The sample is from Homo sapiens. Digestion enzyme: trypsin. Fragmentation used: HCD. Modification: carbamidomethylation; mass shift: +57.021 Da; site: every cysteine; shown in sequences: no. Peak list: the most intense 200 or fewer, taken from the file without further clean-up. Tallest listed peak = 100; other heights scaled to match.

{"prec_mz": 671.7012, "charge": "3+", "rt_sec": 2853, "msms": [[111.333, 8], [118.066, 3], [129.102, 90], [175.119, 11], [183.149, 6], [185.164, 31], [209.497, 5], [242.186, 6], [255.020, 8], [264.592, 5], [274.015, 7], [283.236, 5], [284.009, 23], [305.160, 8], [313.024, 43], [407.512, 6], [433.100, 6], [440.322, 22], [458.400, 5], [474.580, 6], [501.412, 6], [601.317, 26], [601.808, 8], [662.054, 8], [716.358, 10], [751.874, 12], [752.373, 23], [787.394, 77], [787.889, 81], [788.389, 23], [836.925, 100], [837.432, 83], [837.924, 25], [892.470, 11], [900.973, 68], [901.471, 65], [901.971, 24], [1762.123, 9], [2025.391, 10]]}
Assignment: VLKVAATEREFGNYLFR
Estimated probability: 90%
Other candidates: nothing close
Formula: C93H145N25O25
Explained intensity: 70%
Backbone bonds with an ion: 7 of 16
Protein: Inactive peptidyl-prolyl cis-trans isomerase FKBP6 (FKBP6, O75344)
Position in protein: 167-183
Species: Homo sapiens
Measured neutral mass: 2012.082 Da
Interpreted peaks: 175.119 y1+, 185.164 a2+, 242.186 int(LK), 305.160 y2-NH3+, 440.322 b4+, 601.317 y9++, 716.358 y11++, 751.874 y12++, 752.373 y6-NH3+, 787.394 y13++, 787.889 y13++ isotope, 788.389 y13++ 2nd isotope, 836.925 y14++, 837.432 y14++ isotope, 892.470 y15-NH3++, 900.973 y15++, 901.471 y15++ isotope, 901.971 y15++ 2nd isotope